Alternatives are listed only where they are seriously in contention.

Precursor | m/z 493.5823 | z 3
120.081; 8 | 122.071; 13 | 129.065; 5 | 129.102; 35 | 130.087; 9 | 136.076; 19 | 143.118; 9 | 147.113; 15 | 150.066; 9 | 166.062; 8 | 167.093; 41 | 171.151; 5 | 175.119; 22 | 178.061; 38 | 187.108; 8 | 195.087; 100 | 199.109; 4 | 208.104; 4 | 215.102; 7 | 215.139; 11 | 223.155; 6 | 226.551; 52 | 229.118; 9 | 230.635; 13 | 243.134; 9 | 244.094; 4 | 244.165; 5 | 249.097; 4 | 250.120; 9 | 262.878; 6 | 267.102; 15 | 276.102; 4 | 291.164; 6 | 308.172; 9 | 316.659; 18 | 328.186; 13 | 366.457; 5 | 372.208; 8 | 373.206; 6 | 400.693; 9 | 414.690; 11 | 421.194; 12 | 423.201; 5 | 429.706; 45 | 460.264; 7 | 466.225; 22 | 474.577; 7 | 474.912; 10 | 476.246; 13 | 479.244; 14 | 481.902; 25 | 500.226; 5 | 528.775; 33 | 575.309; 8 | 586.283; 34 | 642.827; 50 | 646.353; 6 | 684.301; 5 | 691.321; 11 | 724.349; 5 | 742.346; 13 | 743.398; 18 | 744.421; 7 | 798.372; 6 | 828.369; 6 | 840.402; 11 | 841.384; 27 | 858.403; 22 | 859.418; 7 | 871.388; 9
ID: GHLDVVPEGDRER
Chance of being right: 99%
PTMs: none
Theoretical neutral mass: 1477.7274 Da
Precursor error: -1.5 ppm
Explained intensity: 50%
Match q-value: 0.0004
Source protein: Dipeptidase PepV (CBS1_03645, A0ABX5QR39)
Species: Fervidobacterium changbaicum
Observed mass: 1477.725 Da
Termini: one end was not made by the enzyme
Annotation: 195.09: b_2, 642.83: y_11^2+, 429.71: y_7^2+, 167.09: a_2, 586.28: y_10^2+, 528.78: y_9^2+, 841.38: y_7-NH3, 175.12: y_1, 858.40: y_7, 316.66: y_5^2+, 479.24: y_8^2+, 328.19: LDV internal, 230.64: y_3^2+, 421.19: y_7-NH3^2+, 840.40: y_7-H2O, 474.91: y_12^3+ isotope, 308.17: b_3, 229.12: LD internal, 187.11: DV-CO internal, 215.10: DV internal, 460.26: y_3, 474.58: y_12^3+, 423.20: b_4

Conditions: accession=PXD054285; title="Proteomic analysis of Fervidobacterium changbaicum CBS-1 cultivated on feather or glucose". organism=Fervidobacterium changbaicum. Comparative shotgun proteomics of the thermophilic bacterium Fervidobacterium changbaicum CBS-1 grown anaerobically on chicken feather or glucose as sole carbon source. Cellular proteome and exoproteome were analysed to find enzymes involved in feather keratin degradation. Experimental condition: strain: CBS-1; genome: CP026721. Peptides were generated by digestion with trypsin. Data acquired on Orbitrap Exploris 480.